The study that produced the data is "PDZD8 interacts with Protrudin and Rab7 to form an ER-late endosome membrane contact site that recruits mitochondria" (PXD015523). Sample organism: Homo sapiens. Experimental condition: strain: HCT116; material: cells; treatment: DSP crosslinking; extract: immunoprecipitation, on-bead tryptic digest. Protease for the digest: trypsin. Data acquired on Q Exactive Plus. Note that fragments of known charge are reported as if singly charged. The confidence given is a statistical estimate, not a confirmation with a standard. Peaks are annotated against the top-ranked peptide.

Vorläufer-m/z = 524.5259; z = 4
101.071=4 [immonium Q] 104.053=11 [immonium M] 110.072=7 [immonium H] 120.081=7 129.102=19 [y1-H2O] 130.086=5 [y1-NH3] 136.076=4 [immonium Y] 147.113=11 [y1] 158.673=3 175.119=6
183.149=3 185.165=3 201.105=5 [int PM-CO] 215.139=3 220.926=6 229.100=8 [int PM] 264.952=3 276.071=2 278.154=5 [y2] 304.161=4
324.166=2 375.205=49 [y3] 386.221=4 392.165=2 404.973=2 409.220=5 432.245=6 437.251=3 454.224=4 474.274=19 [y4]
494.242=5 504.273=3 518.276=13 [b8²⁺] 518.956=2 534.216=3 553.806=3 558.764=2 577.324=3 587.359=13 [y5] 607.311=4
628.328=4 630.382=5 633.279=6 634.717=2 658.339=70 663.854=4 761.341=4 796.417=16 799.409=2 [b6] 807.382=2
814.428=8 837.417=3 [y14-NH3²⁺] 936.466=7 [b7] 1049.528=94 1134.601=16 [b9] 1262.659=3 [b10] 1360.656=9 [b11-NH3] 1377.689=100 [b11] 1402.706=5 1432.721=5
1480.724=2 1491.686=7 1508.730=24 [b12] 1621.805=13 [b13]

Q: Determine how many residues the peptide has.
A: 17 residues.

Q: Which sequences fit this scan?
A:
1. KLYEQHHVVQDMLVPMK [high]

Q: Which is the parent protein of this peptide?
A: Delta(24)-sterol reductase (DHCR24, Q15392), residues 376 to 392.